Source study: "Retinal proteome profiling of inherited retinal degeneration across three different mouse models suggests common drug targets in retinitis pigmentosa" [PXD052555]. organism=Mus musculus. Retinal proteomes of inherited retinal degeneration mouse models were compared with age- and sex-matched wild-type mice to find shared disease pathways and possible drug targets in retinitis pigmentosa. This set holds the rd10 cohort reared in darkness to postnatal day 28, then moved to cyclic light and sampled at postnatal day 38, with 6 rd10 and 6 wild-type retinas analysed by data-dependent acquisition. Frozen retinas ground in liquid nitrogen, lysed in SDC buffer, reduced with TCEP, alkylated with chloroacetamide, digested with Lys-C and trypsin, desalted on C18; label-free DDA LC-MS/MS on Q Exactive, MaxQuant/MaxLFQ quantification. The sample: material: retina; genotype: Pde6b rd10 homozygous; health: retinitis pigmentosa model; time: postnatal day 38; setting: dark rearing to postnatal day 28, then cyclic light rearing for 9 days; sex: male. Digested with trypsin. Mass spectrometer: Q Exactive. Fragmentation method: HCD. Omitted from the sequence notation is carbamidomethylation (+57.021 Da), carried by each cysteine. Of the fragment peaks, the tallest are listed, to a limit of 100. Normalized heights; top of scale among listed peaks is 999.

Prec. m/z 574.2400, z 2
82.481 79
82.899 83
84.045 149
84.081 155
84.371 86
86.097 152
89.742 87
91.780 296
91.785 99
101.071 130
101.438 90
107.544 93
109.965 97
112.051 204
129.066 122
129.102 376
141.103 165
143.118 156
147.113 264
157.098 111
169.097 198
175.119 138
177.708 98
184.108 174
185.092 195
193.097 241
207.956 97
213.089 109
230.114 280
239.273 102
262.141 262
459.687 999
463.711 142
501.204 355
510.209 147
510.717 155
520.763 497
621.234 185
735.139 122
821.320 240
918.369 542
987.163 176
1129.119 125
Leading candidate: GATPAEDDEDK
Match confidence: 0.99
Next best: -
Modified residues: none
Chemical formula: C45H70N12O23
Monoisotopic mass: 1146.4677 Da
Explained intensity: 53%
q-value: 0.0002
Protein: Elongation factor 1-delta (Eef1d, P57776)
Taxon: Mus musculus
Neutral mass: 1146.465 Da
Ions assigned:
  147.113 y1 +K
  262.141 y2 +D
  621.234 y5 +DDE
  821.320 y7 +AE
  918.369 y8 +P
  459.687 y8^2+
  510.209 y9^2+ +T
  129.066 b2 +GA
  230.114 b3 +T
  129.102 y1-18
  501.204 y9-18^2+
  101.071 a2
  141.103 internal PA-28
  169.097 internal PA
  84.045 imm. E-18
  84.081 imm. K-17